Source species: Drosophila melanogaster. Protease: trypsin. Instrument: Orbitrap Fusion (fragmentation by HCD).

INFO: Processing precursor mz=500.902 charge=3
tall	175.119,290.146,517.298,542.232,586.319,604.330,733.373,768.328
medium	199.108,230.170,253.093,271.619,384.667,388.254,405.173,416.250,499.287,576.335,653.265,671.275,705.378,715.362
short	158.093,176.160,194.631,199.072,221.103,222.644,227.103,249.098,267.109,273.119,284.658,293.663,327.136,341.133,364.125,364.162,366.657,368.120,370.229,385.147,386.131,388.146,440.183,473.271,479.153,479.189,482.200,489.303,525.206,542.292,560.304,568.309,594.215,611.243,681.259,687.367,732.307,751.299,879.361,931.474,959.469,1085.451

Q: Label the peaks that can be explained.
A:
175.119	y(1) +R
290.146	y(2) +D
405.173	y(3) +D
542.232	y(4) +H
271.619	y(4) 2+
671.275	y(5) +E
768.328	y(6) +P
384.667	y(6) 2+
1085.451	y(9) +TSE
416.250	b(1) +[+229.1629]-W
517.298	b(2) +T
604.330	b(3) +S
733.373	b(4) +E
959.469	b(6) +PE
158.093	y(1)-NH3
273.119	y(2)-NH3
388.146	y(3)-NH3
525.206	y(4)-NH3
653.265	y(5)-H2O
327.136	y(5)-H2O 2+
751.299	y(6)-NH3
879.361	y(7)-H2O
440.183	y(7)-H2O 2+
499.287	b(2)-H2O
586.319	b(3)-H2O
715.362	b(4)-H2O
388.254	a(1)
489.303	a(2)
576.335	a(3)
705.378	a(4)
931.474	a(6)
199.108	int EP-CO
227.103	int EP
249.098	int EH-H2O
253.093	int HD
267.109	int EH
364.162	int PEH
368.120	int HDD
479.189	int PEHD
594.215	int PEHDD
230.170	tag ion

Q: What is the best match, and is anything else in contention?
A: [+229.1629]-WTSEPEHDDR
Assignment confidence: 99%
Other candidates: none